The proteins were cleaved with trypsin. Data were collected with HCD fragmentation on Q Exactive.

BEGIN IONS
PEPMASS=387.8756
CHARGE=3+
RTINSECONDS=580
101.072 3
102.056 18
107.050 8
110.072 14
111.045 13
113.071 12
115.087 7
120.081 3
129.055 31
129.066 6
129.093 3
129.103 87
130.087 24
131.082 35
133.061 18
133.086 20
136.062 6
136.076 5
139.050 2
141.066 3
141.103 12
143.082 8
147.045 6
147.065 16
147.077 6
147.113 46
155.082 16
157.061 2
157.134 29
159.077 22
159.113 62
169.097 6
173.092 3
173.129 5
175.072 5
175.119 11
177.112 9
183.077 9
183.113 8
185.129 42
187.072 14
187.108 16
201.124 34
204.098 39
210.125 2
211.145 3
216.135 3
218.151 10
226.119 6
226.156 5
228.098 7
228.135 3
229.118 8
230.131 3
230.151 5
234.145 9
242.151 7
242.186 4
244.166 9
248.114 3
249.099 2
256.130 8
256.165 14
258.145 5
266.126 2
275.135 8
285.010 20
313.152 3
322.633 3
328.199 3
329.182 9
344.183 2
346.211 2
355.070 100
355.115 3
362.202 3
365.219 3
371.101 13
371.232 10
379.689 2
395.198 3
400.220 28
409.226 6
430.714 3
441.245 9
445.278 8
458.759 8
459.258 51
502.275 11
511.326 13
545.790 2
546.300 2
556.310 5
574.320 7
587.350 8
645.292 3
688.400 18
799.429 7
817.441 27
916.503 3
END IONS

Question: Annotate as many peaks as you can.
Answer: 147.113 is y1 +K, 234.145 is y2 +S, 362.202 is y4 +GA, 459.258 is y5 +P, 230.131 is y5++, 587.350 is y6 +K, 688.400 is y7 +T, 817.441 is y8 +E, 409.226 is y8++, 916.503 is y9 +V, 458.759 is y9++, 502.275 is y10++ +S, 545.790 is y11++ +S, 159.077 is b2 +AS, 129.103 is y1-H2O, 130.087 is y1-NH3, 216.135 is y2-H2O, 173.092 is y4-NH3++, 441.245 is y5-H2O, 799.429 is y8-H2O, 400.220 is y8-H2O++, 141.066 is b2-H2O, 228.098 is b3-H2O, 131.082 is a2, 226.119 is PGA internal, 313.152 is PGAS internal, 102.056 is imm E

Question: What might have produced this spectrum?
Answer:
* ASSVETKPGASK | 99%